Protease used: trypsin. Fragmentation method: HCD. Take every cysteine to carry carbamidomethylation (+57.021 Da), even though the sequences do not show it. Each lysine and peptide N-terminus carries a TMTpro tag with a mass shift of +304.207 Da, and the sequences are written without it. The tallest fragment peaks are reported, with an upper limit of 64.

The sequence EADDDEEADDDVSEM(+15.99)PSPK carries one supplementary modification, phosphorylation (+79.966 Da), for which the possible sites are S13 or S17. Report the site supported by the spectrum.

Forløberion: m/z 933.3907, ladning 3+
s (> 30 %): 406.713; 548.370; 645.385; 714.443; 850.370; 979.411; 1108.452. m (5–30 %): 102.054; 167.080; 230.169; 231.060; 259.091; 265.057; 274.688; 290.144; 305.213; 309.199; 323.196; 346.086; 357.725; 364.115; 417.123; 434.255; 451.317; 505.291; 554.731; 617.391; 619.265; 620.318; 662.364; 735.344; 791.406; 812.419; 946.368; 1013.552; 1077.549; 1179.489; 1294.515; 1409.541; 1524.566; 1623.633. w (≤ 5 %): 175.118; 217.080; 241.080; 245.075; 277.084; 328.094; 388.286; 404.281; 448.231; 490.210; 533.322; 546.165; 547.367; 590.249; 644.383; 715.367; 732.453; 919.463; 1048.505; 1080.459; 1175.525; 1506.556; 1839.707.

The modification must be on S17, not on S13, to fit y4²⁺ at 406.713, y3 at 715.367 and y4 at 812.419. The peptide is EADDDEEADDDVSEM(+15.99)PS(+79.97)PK; the site is S17.

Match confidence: 0.99
Fragment assignments:
y1	451.32
y2	548.37
y2²⁺	274.69
y3	715.37
y4	812.42
y4²⁺	406.71
y7	1175.53
b1	434.26
b2	505.29
b3	620.32
b4	735.34
b5	850.37
b6	979.41
b7	1108.45
b8	1179.49
b9	1294.52
b10	1409.54
b11	1524.57
b12	1623.63
b14	1839.71
y3-H3PO4	617.39
y3-H3PO4²⁺	309.20
y4-H3PO4	714.44
y4-H3PO4²⁺	357.73
y7-H3PO4	1077.55
b11-H2O	1506.56
a7	1080.46
int(SE)	217.08
int(DD)	231.06
int(EE-H2O)	241.08
int(DE)	245.08
int(EE)	259.09
int(PS(+79.97))	265.06
int(EM(+15.99))	277.08
int(DDD)	346.09
int(SEM(+15.99))	364.12
int(ADDD)	417.12
imm E	102.05
cleaved tag	305.21